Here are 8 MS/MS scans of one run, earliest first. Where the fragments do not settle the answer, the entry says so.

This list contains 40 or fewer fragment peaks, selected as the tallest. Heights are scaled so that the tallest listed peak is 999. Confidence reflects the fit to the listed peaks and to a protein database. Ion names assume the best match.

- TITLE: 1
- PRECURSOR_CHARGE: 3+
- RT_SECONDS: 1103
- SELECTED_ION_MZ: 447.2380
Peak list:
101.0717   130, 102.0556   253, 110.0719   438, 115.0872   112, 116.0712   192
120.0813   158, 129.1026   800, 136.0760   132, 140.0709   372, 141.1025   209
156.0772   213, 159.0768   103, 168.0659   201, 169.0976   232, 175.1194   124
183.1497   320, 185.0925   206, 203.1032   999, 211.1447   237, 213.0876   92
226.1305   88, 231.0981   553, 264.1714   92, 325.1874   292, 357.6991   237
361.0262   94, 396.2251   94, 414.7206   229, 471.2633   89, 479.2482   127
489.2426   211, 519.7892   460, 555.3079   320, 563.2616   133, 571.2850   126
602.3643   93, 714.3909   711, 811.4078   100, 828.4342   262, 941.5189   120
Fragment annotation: no assignments
Possible identities: no reliable match

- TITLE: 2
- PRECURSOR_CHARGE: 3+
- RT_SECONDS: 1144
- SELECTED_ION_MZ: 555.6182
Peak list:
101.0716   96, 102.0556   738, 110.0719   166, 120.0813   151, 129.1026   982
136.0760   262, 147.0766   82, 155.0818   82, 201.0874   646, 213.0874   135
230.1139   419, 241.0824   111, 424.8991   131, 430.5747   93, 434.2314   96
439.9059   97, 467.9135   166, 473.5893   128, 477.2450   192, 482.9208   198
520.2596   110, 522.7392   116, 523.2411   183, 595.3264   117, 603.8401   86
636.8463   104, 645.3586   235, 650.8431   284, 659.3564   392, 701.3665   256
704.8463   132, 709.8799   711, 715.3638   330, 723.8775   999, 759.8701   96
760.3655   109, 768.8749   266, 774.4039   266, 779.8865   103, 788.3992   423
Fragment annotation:
ion	m/z
y12 2+	704.8463
y13 2+	768.8749
b10 2+	595.3264
b11 2+	659.3564
b12 2+	723.8775
b13 2+	788.3992
y2-H2O	201.0874
y13-H2O 2+	759.8701
y13-NH3 2+	760.3655
b11-NH3 2+	650.8431
b12-NH3 2+	715.3638
b13-NH3 2+	779.8865
Q immonium	101.0716
E immonium	102.0556
Y immonium	136.0760
Possible identities:
#1 KQAREGYRLSQEEA (confidence 90%)
Calculated mass: 1663.8278 Da
Cleavages seen: 6 of 13

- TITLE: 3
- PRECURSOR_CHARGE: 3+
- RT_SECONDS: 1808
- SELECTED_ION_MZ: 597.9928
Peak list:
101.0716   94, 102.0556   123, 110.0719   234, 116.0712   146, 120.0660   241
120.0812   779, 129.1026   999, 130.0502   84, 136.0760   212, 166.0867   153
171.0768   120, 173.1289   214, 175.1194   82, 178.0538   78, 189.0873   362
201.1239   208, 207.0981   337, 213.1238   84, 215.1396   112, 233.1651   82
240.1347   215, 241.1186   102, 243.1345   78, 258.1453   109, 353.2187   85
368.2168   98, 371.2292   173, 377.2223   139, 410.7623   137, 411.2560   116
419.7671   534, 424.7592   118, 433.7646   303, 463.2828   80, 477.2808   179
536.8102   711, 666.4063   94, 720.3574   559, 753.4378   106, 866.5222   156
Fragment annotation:
ion	m/z
y1	120.0660
y2	207.0981
y10 2+	536.8102
b2	258.1453
b3	371.2292
b6	720.3574
y1-H2O	102.0556
y2-H2O	189.0873
b2-H2O	240.1347
b2-NH3	241.1186
b3-H2O	353.2187
int SI-CO	173.1289
int SI	201.1239
int EI-CO	215.1396
int EI	243.1345
int PRKVGQ	666.4063
Q immonium	101.0716
F immonium	120.0812
Possible identities:
#1 KEIFSDPRKVGQSIST (confidence 90%)
Calculated mass: 1790.9527 Da
Cleavages seen: 5 of 15

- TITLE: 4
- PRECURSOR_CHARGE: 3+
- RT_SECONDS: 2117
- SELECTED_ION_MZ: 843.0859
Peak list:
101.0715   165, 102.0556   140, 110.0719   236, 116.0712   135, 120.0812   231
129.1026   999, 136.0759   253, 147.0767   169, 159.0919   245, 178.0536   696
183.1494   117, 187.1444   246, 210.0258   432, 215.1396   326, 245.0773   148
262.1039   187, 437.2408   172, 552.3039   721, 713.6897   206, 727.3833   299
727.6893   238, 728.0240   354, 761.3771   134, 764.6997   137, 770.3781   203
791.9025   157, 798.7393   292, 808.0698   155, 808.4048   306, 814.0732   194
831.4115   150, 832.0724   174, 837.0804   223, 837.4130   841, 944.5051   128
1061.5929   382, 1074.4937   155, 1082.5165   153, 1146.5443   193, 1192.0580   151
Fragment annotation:
ion	m/z
y7	831.4115
y11 2+	727.3833
y12 2+	791.9025
y17 3+	713.6897
b9	1074.4937
b17-NH3 2+	1082.5165
b18-NH3 2+	1146.5443
parent-H2O 3+	837.0804
parent-NH3 3+	837.4130
Q immonium	101.0715
E immonium	102.0556
F immonium	120.0812
Y immonium	136.0759
Possible identities:
#1 KMEAAREEEYFRRLQNEQLS (confidence 60%)
#2 something unlisted (confidence 40%)

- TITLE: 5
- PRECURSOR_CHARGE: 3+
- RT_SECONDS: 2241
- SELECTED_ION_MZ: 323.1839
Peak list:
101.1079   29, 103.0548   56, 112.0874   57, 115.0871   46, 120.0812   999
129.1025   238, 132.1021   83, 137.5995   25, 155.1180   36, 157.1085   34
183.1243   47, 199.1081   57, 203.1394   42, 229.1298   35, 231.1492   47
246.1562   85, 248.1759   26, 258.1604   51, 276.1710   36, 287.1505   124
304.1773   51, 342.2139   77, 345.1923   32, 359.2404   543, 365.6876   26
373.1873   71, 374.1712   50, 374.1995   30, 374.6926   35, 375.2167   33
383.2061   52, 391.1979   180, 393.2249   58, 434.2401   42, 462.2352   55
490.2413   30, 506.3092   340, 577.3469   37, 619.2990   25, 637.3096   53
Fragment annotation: no assignments
Possible identities: unidentified

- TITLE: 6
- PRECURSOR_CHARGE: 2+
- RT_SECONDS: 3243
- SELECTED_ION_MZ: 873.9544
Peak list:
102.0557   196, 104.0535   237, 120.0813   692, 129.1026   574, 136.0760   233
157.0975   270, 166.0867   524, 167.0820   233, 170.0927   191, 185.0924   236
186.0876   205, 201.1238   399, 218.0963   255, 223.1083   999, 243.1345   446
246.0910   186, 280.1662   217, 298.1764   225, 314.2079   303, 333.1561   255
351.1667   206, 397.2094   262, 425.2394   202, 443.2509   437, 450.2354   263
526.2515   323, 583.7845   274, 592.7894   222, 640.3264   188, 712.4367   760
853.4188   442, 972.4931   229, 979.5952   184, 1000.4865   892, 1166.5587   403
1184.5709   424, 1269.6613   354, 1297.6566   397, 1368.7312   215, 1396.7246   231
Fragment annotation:
ion	m/z
y1	166.0867
b7	712.4367
b10	979.5952
b9-NH3 2+	425.2394
E immonium	102.0557
M immonium	104.0535
F immonium	120.0813
Possible identities:
#1 KLGVNSIPGIEEVNMF (confidence 55%)
#2 something unlisted (confidence 45%)

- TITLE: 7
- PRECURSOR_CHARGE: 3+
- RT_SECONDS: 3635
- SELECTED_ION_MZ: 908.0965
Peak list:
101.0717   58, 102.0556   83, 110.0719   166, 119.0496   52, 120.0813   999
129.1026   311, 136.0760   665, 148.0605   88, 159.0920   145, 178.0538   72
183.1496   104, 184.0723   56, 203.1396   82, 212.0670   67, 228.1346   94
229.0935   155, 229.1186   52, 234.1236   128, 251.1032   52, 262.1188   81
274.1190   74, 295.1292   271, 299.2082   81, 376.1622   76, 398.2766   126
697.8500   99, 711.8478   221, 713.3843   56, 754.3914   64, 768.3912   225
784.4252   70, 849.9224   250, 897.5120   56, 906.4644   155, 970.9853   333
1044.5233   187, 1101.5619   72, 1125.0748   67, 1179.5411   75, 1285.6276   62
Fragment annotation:
ion	m/z
y2	203.1396
Q immonium	101.0717
E immonium	102.0556
F immonium	120.0813
Y immonium	136.0760
W immonium	159.0920
Possible identities:
#1 KIDKDGDGFVTQQEMYSWIDYIA (confidence 60%)
#2 something unlisted (confidence 40%)

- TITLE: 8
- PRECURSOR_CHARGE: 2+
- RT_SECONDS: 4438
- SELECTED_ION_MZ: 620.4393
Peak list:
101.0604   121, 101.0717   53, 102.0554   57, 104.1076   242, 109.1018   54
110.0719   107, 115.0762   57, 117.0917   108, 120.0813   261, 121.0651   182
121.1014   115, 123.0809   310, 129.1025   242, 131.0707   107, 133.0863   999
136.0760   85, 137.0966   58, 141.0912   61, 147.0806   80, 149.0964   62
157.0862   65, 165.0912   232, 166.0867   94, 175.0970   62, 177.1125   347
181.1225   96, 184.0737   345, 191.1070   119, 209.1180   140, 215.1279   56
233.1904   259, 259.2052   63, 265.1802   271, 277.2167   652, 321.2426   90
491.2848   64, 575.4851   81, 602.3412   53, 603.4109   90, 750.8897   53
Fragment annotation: no assignments
Possible identities: unknown

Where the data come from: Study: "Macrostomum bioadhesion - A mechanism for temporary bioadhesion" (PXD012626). The sample analysed here came from Macrostomum lignano. Experimental condition: strain: DV1; material: tail tissue; extract: deglycosylated. Digestion of the proteins employed Lys-N. The peptide ions were fragmented by HCD; the mass spectrometer was Q Exactive.